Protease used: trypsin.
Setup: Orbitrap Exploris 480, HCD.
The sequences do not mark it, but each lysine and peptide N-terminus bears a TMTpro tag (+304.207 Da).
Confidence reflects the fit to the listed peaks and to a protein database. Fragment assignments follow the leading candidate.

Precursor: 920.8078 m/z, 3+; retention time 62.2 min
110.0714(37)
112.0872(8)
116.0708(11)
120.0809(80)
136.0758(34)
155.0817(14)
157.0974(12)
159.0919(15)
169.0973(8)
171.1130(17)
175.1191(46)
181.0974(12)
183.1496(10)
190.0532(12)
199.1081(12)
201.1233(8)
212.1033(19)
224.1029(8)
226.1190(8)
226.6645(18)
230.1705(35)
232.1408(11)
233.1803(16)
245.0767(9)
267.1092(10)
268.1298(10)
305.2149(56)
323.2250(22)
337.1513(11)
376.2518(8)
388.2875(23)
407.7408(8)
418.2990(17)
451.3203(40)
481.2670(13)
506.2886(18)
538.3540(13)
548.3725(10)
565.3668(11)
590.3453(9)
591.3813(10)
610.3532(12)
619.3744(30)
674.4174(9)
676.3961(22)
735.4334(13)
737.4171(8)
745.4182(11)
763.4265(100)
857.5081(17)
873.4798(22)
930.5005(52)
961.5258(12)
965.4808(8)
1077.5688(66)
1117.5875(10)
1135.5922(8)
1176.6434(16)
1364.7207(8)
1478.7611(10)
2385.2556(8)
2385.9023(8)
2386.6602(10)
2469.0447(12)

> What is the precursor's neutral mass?
It comes to 2759.402 Da, via (m/z − 1.00728) × 3.

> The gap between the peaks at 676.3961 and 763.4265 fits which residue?
Taking the difference yields 87.0304, in agreement with serine (S), residue mass 87.0320.

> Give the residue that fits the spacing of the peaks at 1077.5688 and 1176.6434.
The step is 99.0746; valine (V) has residue mass 99.0684 and matches it.

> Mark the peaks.
175.1191 -> y(1) +R; 873.4798 -> y(8); 930.5005 -> y(9) +G; 1077.5688 -> y(10) +F; 1176.6434 -> y(11) +V; 1364.7207 -> y(13) +ST; 1478.7611 -> y(14) +N; 506.2886 -> b(3) +GSG; 619.3744 -> b(4) +L; 676.3961 -> b(5) +G; 763.4265 -> b(6) +S; 961.5258 -> b(8) +PT; 1135.5922 -> b(10) +SS; 745.4182 -> b(6)-H2O; 1117.5875 -> b(10)-H2O; 591.3813 -> a(4); 735.4334 -> a(6); 155.0817 -> internal-GP; 171.1130 -> internal-GL; 181.0974 -> internal-PT-H2O; 199.1081 -> internal-PT; 201.1233 -> internal-TV; 112.0872 -> imm(R-NH3); 120.0809 -> imm(F); 305.2149 -> cleaved tag

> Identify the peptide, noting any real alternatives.
  GSGLGSPTSSFNSTVFGPSSLNSLR (confidence 99%)